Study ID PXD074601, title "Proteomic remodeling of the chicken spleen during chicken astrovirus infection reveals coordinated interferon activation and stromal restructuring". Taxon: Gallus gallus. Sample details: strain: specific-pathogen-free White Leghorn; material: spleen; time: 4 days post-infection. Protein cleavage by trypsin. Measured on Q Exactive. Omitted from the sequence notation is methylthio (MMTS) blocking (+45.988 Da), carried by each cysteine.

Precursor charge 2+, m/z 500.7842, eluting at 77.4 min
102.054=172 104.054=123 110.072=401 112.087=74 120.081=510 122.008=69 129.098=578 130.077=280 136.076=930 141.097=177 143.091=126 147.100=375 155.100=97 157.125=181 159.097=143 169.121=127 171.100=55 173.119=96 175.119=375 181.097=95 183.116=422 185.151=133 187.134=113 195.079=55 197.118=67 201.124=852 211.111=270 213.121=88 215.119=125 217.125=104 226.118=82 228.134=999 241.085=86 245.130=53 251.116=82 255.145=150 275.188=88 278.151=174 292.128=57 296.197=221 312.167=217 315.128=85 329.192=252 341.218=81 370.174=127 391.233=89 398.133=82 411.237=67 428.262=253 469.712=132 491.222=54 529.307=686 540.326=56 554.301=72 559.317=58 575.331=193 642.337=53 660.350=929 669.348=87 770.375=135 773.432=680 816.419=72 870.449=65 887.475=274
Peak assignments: 175.119 y1, 329.192 y3, 428.262 y4, 529.307 y5, 660.350 y6, 773.432 y7, 887.475 y8, 228.134 b2, 341.218 b3, 255.145 y2-NH3, 312.167 y3-NH3, 411.237 y4-NH3, 642.337 y6-H2O, 870.449 y8-NH3, 104.054 immonium M, 112.087 immonium R-NH3
Possible peptides:
1. LNIMTVGPR (0.99)
Modified residues: none | Theoretical neutral mass: 999.5535 Da | Mass error: +0.3 ppm | Backbone bonds with an ion: 7 of 8 | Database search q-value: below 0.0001 | Order not fixed by the main ion series: G7-P8